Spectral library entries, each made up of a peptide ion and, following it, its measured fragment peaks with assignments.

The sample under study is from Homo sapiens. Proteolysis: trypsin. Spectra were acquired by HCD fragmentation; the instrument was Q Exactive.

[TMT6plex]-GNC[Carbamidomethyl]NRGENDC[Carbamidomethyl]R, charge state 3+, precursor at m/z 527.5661
145.672;25
150.507;29
155.998;33
158.092;41 y1-NH3
175.119;71 y1
177.563;28
212.879;32
220.752;31
224.084;36
236.162;32
243.094;32
246.923;40
270.166;35
316.816;36
318.123;61 y2-NH3
335.150;999 y2
348.354;34
373.240;49 a2
376.303;40
401.234;89 b2
416.209;47 b5^2
480.699;43
564.221;52 y4
587.781;206
615.260;45 b9-NH3^2
623.774;208 b9^2
675.308;60 b4
713.786;55
750.283;147 y6
975.408;45
986.760;44
1088.423;63
1272.991;52
Reliability: high

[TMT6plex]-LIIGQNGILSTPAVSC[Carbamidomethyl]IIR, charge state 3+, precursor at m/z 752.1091
120.081;215
136.076;158
141.102;87 int PA-CO
143.118;56
155.093;28
159.092;63
169.097;157 int PA
171.076;67
172.071;133 int NG
175.119;193 y1
183.113;29
183.149;34
186.087;85 int GQ
197.128;32
230.170;598 cleaved tag
248.070;32 int SC[Carbamidomethyl]
248.180;230
251.150;29
266.125;34
268.165;71 int PAV
270.145;36 int TPA
271.176;33 y2-NH3
283.104;101
288.202;28 y2
301.243;61
315.260;99 a1
329.238;149
340.124;27
343.254;269 b1
355.198;32 int PAVS
361.153;30 int SC[Carbamidomethyl]I
364.249;27
376.276;346
405.767;71
411.245;54
414.291;35
428.307;64
428.343;34 a2
434.777;71
454.281;61
454.774;34
455.274;69
456.338;657 b2
458.759;28
462.786;65
463.286;848
489.360;34
496.826;35
497.323;36
505.318;69
515.341;128
527.375;28
530.313;136
541.427;37 a3
561.321;47 y4
569.422;566 b3
576.356;92
596.396;77
614.408;300
626.444;271 b4
628.311;32 int PAVSC[Carbamidomethyl]I
643.396;107
643.470;64
648.350;222 y5
689.438;29
713.474;83
726.500;68
727.490;188
747.418;210 y6
754.502;409 b5
784.509;36
786.493;164
810.529;247
816.447;28
818.455;109 y7
828.541;224
833.471;128
842.517;59
868.546;199 b6
881.576;30
898.481;111 y8-NH3
907.556;61 b7-H2O
909.600;146
915.508;999 y8
924.564;28
925.567;958 b7
927.606;78
943.563;27
948.499;161
972.530;70
1010.659;69 a8
1016.553;120 y9
1038.651;137 b8
1040.693;66
1058.588;68
1059.533;33
1067.561;124
1076.557;129
1103.589;307 y10
1216.671;325 y11
Reliability: high

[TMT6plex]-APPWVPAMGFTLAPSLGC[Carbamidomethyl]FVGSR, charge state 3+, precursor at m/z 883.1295
120.081;68 Imm-F
141.102;94 int PA-CO
157.098;12 int VG
158.092;11 y1-NH3
159.092;46 Imm-W
167.081;13 int PS-H2O
169.097;213 int PA
169.134;13
175.119;46 y1
185.092;21 int PS
186.124;19
187.144;17 int TL-CO
205.098;14 int GF
215.139;24 int TL
226.119;12
230.171;21 cleaved tag
231.113;16
256.146;12
262.151;11 y2
268.165;12 int VPA
269.654;11
273.212;26 a1
280.111;11
288.134;62 int GFT-H2O
300.138;92 int PAM
300.205;15
301.208;154 b1
302.146;13 y3-NH3
306.145;22 int GFT
319.173;52 y3
327.205;14
329.160;15
336.139;18 int MGF
337.476;11
341.200;24
353.197;18
355.197;12 int PSLG
357.159;145 int PAMG
365.127;26 int GC[Carbamidomethyl]F
381.193;86 int PPW
383.204;12
390.733;50
398.260;44 b2
418.242;12 y4
419.175;40
423.169;17
437.185;19 int MGFT
439.261;58
452.267;139
456.227;45
474.779;58
476.232;74
480.261;211 int PPWV
480.535;12
482.415;14
504.230;19 int PAMGF
515.229;19 int PSLGC[Carbamidomethyl]
564.333;16
565.312;18 y5
587.266;105
589.920;13
605.272;14 int PAMGFT
634.303;13
651.404;22
653.398;82 a4
662.301;20 int PSLGC[Carbamidomethyl]F
681.393;404 b4
689.338;14
715.309;13
725.343;26 y6
750.226;13
752.468;164 a5
761.364;20
779.460;19
780.403;18
780.461;999 b5
782.361;111 y7
895.444;74 y8
948.544;76 b7
982.475;86 y9
1061.515;61 y10-H2O
1066.511;16
1079.527;712 y10
1096.926;14
1136.614;63 b9
1150.566;250 y11
1263.651;84 y12
1364.699;48 y13
1367.719;17
1373.829;18
1585.855;16
2181.214;19
Reliability: high